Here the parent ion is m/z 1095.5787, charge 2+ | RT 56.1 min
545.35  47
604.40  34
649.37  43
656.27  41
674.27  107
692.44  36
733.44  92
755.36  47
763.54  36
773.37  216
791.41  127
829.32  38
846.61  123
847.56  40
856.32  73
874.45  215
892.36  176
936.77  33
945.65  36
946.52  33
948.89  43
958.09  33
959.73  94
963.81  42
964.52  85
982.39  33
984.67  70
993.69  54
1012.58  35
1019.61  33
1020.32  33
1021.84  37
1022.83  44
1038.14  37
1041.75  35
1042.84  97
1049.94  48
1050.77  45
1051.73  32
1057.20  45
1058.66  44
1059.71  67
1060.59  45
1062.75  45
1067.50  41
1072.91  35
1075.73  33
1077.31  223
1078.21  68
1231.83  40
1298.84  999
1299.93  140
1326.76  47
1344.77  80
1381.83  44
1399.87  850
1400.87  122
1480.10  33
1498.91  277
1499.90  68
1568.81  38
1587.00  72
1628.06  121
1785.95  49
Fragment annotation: 604.40 (y6), 733.44 (y7), 846.61 (y8), 959.73 (y9), 1298.84 (y12), 1399.87 (y13), 1498.91 (y14), 1628.06 (y15), 958.09 (y18++), 993.69 (y19++), 692.44 (b7), 791.41 (b8), 892.36 (b9), 1344.77 (b13), 1587.00 (b15), 1381.83 (y13-H2O), 545.35 (b6-H2O), 674.27 (b7-H2O), 773.37 (b8-H2O), 874.45 (b9-H2O), 1326.76 (b13-H2O), 1568.81 (b15-H2O), 763.54 (a8), 847.56 (y8 isotope), 1299.93 (y12 isotope), 1400.87 (y13 isotope), 1499.90 (y14 isotope)
Candidate sequences:
* GFAEGTEVTPELLLETGVISK | secure, 99%
Mods: none; Formula: C98H160N22O34; Monoisotopic mass: 2189.1467 Da; Mass error: -1.8 ppm; Share of listed intensity explained: 70%; Bonds covered: 10 of 20; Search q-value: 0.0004; From protein: Large ribosomal subunit protein uL15 (rplO, P19946); Location: 84-104; Species: Bacillus subtilis; Neutral mass: 2189.143 Da; Termini: one end was not made by the enzyme; Residues whose order the peaks leave open: G1-F2, E4-T6, P10-L12, T16-K21

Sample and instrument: Source organism: Bacillus subtilis subsp. subtilis str. 168. The proteins underwent trypsin digestion. Which fragmentation method? CID. Expect fragment mass errors of up to 0.5 m/z.